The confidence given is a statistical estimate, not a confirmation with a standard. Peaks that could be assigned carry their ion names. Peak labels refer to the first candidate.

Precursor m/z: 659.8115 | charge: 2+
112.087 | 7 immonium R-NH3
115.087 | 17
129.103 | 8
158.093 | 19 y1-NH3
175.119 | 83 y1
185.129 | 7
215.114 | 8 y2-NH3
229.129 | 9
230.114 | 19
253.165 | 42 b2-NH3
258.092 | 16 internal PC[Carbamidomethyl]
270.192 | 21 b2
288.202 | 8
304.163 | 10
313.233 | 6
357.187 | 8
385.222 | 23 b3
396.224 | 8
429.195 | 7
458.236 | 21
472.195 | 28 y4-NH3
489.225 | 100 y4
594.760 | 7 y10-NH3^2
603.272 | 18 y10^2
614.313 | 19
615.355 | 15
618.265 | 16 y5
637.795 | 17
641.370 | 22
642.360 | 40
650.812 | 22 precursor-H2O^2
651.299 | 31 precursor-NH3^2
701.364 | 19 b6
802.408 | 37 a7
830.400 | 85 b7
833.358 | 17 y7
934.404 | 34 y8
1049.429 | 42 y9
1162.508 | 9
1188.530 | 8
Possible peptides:
* IRDTSQEPC[Carbamidomethyl]GR, 99%
Chemical formula: C51H87N19O20S
Precursor mass error: -0.8 ppm
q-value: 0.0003
Source protein: Ankyrin-3 (ANK3, Q12955)
Residues whose order the peaks leave open: S5-Q6, P8-G10

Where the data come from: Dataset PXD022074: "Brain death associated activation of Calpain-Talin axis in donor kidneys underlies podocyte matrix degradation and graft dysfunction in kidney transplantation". The specimen is from Homo sapiens. Experimental condition: run type: fraction series; material: kidney cortex biopsy, pooled; fraction: gel slice 06. The peptides result from digestion with trypsin. The measurements were made on Q Exactive HF.